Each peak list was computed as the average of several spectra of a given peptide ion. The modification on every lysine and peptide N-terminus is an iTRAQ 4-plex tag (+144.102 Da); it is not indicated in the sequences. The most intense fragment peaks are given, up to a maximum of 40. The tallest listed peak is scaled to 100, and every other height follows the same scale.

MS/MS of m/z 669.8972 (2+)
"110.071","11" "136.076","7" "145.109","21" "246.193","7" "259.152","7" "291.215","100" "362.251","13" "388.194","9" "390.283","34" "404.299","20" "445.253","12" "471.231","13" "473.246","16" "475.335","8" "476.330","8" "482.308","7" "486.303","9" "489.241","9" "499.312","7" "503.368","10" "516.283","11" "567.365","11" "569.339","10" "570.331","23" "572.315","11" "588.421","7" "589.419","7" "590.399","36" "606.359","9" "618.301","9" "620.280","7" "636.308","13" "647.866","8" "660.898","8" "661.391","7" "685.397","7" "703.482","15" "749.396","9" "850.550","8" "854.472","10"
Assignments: y1 (291.215), y2 (390.283), y3 (503.368), y4 (590.399), y5 (703.482), y6 (850.550), b1 (259.152), b2 (388.194), b3 (489.241), b4 (636.308), b5 (749.396), b3-H2O (471.231), b4-H2O (618.301), intact tag (145.109)
Candidate: NETFISIVK
Estimated confidence: 99%
Also possible: none
PTMs: only the fixed ones; Formula: C56[13C]6H103N13[15N]2O17; Intensity explained: 53%; Order not fixed by the main ion series: none

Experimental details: Source organism: Plasmodium falciparum. MS/MS fragmentation: HCD.